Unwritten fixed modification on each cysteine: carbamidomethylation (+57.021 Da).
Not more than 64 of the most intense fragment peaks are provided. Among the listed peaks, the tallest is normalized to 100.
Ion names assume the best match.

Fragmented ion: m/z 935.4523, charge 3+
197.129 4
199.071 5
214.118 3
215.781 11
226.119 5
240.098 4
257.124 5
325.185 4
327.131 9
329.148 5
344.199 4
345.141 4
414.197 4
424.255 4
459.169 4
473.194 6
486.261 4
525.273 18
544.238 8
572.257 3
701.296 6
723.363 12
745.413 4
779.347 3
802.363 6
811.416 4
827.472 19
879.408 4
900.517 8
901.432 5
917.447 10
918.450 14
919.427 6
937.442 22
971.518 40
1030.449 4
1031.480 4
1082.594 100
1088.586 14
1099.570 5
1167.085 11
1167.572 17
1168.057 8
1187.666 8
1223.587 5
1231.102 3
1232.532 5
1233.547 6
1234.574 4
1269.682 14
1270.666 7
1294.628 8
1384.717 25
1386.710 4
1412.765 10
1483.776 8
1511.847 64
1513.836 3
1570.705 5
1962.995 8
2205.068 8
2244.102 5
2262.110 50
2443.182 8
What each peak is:
745.41 y(6)
971.52 y(8) +PE
486.26 y(8)++
1099.57 y(9) +Q
1269.68 y(11) +GL
1294.63 y(24)++
345.14 b(3) +DTQ
473.19 b(4) +Q
544.24 b(5) +A
2244.10 y(21)-NH3
2443.18 y(23)-NH3
199.07 b(2)-H2O
327.13 b(3)-H2O
Interpretation: DTQQAGNQAEAAHVNGLQPEELSQLR [90%]
Modified residues: none
Theoretical neutral mass: 2803.3485 Da
Precursor error: -4.8 ppm
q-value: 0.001
From protein: General vesicular transport factor p115 (uso1, Q7ZW40)
Protein positions: 720-745
Protein's organism: Danio rerio
Measured neutral mass: 2803.335 Da
Order taken from the database: D1-T2, G6-N15, G16-L17, P19-E20, E21-R26

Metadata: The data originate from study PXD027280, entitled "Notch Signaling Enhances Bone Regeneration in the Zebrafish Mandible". Taxon: Danio rerio. Sample conditions: material: regenerating mandible tissue. Peptides were generated by digestion with trypsin. The mass spectrometer was Q Exactive HF. Charge deconvolution was applied to those fragments whose charge was readable.